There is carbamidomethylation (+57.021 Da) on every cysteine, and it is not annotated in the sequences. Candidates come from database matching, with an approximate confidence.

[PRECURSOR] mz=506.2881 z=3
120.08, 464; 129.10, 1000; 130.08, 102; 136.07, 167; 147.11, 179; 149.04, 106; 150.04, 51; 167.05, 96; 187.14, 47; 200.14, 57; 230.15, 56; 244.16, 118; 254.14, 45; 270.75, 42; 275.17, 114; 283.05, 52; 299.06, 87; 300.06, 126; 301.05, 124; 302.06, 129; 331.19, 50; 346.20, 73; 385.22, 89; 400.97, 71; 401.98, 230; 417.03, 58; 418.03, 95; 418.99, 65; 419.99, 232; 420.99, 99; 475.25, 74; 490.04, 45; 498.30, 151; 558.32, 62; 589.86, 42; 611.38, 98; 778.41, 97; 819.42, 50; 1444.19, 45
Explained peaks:
147.11: y_1
244.16: y_2
331.19: y_3
558.32: y_5
778.41: y_7
385.22: b_3
498.30: b_4
611.38: b_5
129.10: y_1-H2O
130.08: y_1-NH3
136.07: immonium Y
Candidates:
1. IRDLLQGYNLSPK (0.99)
PTMs: none
Share of listed intensity explained: 43%
Backbone bonds with an ion: 8 of 12
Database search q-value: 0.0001
Neutral mass: 1515.842 Da
Residues whose order the peaks leave open: I1-D3, G7-Y8, N9-L10

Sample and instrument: Biological source: Arabidopsis thaliana. The peptides result from digestion with trypsin. Fragmentation was carried out by HCD, with Orbitrap Exploris 480 as the instrument.